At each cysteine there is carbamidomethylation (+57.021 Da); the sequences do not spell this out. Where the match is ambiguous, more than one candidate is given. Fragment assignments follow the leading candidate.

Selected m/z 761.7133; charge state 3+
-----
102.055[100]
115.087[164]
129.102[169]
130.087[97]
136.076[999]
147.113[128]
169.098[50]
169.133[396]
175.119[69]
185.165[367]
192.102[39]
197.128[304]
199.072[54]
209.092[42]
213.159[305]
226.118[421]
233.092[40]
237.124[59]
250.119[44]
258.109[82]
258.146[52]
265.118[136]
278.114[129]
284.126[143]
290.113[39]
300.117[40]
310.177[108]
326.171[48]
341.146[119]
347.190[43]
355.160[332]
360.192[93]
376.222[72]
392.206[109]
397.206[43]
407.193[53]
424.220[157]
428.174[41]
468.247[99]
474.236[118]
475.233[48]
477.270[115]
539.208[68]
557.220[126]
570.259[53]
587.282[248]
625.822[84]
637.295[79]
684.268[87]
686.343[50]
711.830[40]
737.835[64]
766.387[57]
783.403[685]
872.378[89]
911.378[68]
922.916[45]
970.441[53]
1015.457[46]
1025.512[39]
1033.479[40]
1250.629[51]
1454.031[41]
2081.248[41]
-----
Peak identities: 147.113 y1 +K | 310.177 y2 +Y | 424.220 y3 +N | 587.282 y4 +Y | 686.343 y5 +V | 783.403 y6 +P | 392.206 y6^2 | 1025.512 y8 +EI | 1250.629 y10 +PQ | 625.822 y10^2 | 213.159 b2 +LV | 376.222 b3 +Y | 477.270 b4 +T | 1033.479 b10 | 129.102 y1-H2O | 130.087 y1-NH3 | 407.193 y3-NH3 | 570.259 y4-NH3 | 766.387 y6-NH3 | 1015.457 b10-H2O | 185.165 a2 | 169.098 AP internal | 169.133 PV-CO internal | 197.128 PV internal | 226.118 PQ internal | 237.124 YT-CO internal | 250.119 YN-CO internal | 258.109 QE internal | 265.118 YT internal | 278.114 YN internal | 355.160 PQE internal | 360.192 PVY internal | 468.247 PQEI internal | 474.236 PVYN internal | 557.220 PEDGSA internal | 637.295 PVYNY internal | 102.055 immonium E | 136.076 immonium Y
Assignment: LVYTPEDGSAPQEIPVYNYK - firm
Elemental formula: C105H155N23O34; Mass error: +3.2 ppm; Cleavages seen: 11 of 19; Protein match: Isocitrate dehydrogenase [NADP] (DASC09_058140, A0AAV5QV52); Protein positions: 156-175

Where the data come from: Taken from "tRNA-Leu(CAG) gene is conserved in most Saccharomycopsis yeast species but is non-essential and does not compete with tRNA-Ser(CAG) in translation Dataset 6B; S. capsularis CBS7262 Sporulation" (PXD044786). Sample origin: Saccharomycopsis capsularis. Proteolysis was carried out with trypsin. These are HCD spectra acquired on Q Exactive.